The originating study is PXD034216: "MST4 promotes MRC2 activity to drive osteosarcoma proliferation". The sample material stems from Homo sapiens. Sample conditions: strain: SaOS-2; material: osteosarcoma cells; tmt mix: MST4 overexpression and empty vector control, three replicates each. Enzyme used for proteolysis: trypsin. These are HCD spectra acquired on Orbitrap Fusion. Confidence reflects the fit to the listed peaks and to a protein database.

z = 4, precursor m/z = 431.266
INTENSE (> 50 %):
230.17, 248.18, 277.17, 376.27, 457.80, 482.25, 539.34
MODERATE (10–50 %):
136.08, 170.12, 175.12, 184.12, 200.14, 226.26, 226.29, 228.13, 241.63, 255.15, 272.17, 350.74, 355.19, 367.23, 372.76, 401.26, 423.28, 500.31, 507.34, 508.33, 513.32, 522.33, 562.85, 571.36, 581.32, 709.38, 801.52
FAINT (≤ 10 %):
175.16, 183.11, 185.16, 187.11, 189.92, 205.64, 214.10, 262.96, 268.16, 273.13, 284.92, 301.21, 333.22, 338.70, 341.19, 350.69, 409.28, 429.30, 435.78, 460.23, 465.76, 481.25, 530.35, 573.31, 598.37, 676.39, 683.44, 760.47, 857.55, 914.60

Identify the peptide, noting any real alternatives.
(+229.16)-HDVQVLTAK(+229.16)PR (0.99)

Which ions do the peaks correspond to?
y1 = 175.12, b1++ = 184.12, int. VQ-CO = 200.14, int. VQ = 228.13, cleaved tag = 230.17, b2++ = 241.63, y2-NH3 = 255.15, y2 = 272.17, y4++ = 350.74, b4++ = 355.19, b1 = 367.23, y5++ = 401.26, int. AK(+229.16) = 429.30, y6++ = 457.80, b2 = 482.25, y7++ = 507.34, int. TAK(+229.16) = 530.35, y8-NH3++ = 562.85, y8++ = 571.36, b3 = 581.32, y4-NH3 = 683.44, b4 = 709.38, y6 = 914.60

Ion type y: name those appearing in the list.
y1, y2, y4, y5, y6, y7 and y8.